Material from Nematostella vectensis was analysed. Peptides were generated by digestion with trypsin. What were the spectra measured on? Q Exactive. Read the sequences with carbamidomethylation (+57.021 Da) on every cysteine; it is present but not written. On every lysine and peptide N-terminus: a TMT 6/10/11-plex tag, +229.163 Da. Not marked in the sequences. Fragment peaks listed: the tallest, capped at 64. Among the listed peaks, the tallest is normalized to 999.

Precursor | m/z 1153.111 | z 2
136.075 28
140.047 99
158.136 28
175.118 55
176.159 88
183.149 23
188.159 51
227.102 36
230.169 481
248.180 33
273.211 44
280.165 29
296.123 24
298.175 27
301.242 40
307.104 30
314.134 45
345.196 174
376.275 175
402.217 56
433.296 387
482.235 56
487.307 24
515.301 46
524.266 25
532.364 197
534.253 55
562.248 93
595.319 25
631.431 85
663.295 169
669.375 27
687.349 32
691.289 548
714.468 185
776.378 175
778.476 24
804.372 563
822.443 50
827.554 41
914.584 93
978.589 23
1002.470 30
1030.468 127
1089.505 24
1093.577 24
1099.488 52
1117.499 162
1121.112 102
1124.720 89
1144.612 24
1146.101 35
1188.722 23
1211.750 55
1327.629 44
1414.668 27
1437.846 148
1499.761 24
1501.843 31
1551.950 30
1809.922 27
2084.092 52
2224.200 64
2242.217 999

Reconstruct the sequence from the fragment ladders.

A neutral mass of 2304.207 Da follows from the precursor at m/z 1153.111 with charge 2+.

Here is the y series, read from the C-terminus and starting from water plus a proton (19.018):
y1 376.275: +357.257 = K(+229.16)
y2 433.296: +57.021 = G
y3 532.364: +99.068 = V
y4 631.431: +99.067 = V
y 978.589: +347.158 = a gap that this step does not resolve
y 1188.722: +210.133 = maybe L/I + P; order not shown
y 1501.843: +313.121 = a gap that this step does not resolve
Step from the last y ion to MH+: 803.37 = a gap that this step does not resolve

Start at 1.007 (a proton) and follow the b series from the N-terminus:
b1 345.196: +344.189 = D with the terminal +229.16
b2 402.217: +57.021 = G
b3 562.248: +160.031 = C(+57.02)
b4 691.289: +129.041 = E
b5 804.372: +113.083 = L/I
b7 1030.468: +226.096 = maybe E + P; order not shown
b8 1117.499: +87.031 = S
b10 1327.629: +210.130 = maybe L/I + P; order not shown
b11 1414.668: +87.039 = S

Between the cleavages of b 1414.668 and y 631.431, by the precursor mass: 260.12 = maybe L/I + M(+15.99), or P + Y; order not shown

The steps fix DGCEL[226.096]S[210.130]S[260.12]VVGK, where a mass stands for residues that they leave open. Mass does not tell L from I, so L stands for either.

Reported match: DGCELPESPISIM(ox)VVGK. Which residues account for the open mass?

226.096 Da is PE, whose residues add up to 226.095.
210.130 Da is PI, whose residues add up to 210.137.
260.12 Da is IM(ox), whose residues add up to 260.119.
Peptide mass: 2304.211 Da (calculated).

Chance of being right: 99%
Assignments: 227.102 [int. PE]; 230.169 [intact tag]; 280.165 [int. SPI-H2O]; 296.123 [int. PES-H2O]; 298.175 [int. SPI]; 314.134 [int. PES]; 345.196 [b1]; 376.275 [y1]; 402.217 [b2]; 433.296 [y2]; 524.266 [int. PESPI]; 532.364 [y3]; 534.253 [a3]; 562.248 [b3]; 631.431 [y4]; 663.295 [a4]; 691.289 [b4]; 714.468 [y5-CH4SO]; 776.378 [a5]; 804.372 [b5]; 827.554 [y6-CH4SO]; 914.584 [y7-CH4SO]; 978.589 [y7]; 1002.470 [a7]; 1030.468 [b7]; 1089.505 [a8]; 1099.488 [b8-H2O]; 1117.499 [b8]; 1121.112 [parent-CH4SO²⁺]; 1124.720 [y9-CH4SO]; 1188.722 [y9]; 1211.750 [y10-CH4SO]; 1327.629 [b10]; 1414.668 [b11]; 1437.846 [y12-CH4SO]; 1501.843 [y12]